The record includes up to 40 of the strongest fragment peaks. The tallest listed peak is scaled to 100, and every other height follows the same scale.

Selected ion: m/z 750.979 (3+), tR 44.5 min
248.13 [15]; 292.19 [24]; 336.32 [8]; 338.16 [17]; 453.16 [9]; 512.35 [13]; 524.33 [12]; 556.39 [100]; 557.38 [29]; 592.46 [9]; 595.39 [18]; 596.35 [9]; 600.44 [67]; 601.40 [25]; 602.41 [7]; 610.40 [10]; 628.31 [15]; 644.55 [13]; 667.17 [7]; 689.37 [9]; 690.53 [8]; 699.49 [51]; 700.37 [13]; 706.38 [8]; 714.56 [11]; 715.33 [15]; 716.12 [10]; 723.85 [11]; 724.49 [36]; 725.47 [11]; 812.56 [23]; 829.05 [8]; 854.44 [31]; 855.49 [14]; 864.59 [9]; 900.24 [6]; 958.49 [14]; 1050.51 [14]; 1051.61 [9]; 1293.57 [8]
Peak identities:
- y2, 338.16
- y3, 453.16
- y4, 524.33
- y5, 595.39
- y6, 724.49
- y8, 958.49
- y11(2+), 699.49
- y13(2+), 812.56
- b7, 628.31
- b9, 854.44
- b11, 1050.51
- b12, 1293.57
- b15(2+), 829.05
- b16(2+), 864.59
- b17(2+), 900.24
- y6-H2O, 706.38
- b7-H2O, 610.40
- a7 or b17(3+), 600.44
- b9+i, 855.49
- b11+i, 1051.61
Ranked matches:
* GPVSGTEPEPVY(ph)SM(ox)EAADYR | 0.95
Formula: C93H140N23O38PS; Share of listed intensity explained: 52%; Backbone bonds with an ion: 9 of 19; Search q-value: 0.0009; Taxon: Homo sapiens; Order not fixed by the main ion series: G1-E7, P8-E9, P10-V11, S13-M14, Y19-R20

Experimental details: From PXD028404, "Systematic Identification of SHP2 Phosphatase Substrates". Sample source (organism): Homo sapiens. Conditions of this sample: strain: HEK293 SHP2 knockout; material: cells; genotype: SHP2 C459S/D425A substrate-trapping mutant; treatment: EGF; extract: global, PT66 phosphotyrosine antibody and PolyMAC enrichment. The digesting enzyme was trypsin. How were the spectra acquired? On LTQ Orbitrap Velos, using CID. Fragment tolerance: 0.5 m/z.